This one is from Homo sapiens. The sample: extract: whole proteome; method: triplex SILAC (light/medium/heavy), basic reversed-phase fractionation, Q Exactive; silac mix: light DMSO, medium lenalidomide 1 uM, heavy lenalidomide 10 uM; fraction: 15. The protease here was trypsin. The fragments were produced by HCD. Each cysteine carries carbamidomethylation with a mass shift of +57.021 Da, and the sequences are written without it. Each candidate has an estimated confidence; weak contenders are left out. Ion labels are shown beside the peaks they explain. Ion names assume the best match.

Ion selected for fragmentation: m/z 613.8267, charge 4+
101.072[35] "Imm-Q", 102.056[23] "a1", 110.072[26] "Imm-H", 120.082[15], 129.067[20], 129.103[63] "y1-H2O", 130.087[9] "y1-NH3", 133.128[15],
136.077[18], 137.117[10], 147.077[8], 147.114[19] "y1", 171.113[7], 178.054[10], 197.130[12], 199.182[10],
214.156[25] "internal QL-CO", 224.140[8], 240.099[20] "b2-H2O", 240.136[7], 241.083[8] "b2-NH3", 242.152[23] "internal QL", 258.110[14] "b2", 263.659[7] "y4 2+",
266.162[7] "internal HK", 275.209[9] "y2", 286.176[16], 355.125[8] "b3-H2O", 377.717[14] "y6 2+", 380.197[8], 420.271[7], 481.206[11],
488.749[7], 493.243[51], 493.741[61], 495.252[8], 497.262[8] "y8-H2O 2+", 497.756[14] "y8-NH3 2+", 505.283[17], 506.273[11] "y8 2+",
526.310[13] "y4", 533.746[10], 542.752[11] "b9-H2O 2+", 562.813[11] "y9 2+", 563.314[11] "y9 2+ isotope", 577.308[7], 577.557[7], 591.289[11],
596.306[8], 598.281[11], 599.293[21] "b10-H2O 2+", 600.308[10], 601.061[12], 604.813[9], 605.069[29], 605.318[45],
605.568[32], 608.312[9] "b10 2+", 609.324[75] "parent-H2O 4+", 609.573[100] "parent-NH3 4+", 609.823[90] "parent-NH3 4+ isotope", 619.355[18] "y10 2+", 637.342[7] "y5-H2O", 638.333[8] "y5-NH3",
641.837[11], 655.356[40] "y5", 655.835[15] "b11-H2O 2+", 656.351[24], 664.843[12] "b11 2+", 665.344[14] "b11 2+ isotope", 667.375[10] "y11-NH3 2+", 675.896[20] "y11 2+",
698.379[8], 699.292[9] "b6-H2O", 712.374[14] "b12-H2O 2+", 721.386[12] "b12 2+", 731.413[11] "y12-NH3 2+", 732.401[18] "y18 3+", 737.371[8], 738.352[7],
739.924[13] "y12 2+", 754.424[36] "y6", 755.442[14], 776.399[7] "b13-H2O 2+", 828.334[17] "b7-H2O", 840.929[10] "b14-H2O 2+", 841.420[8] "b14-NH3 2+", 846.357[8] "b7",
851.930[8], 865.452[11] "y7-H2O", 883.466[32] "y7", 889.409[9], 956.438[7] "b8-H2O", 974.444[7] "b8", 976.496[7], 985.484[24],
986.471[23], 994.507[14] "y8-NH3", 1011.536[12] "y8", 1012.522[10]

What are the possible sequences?
EQDKESEKQLLLQEVENHKK 99%

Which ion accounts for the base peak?
You are looking at parent-NH3 4+ at m/z 609.573, which corresponds to the whole peptide after loss of ammonia.

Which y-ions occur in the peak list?
y1, y2, y4, y5, y6, y7, y8, y9, y10, y11, y12 and y18.

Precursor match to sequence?
The computed m/z is 613.8224; the error is therefore +7.0 ppm.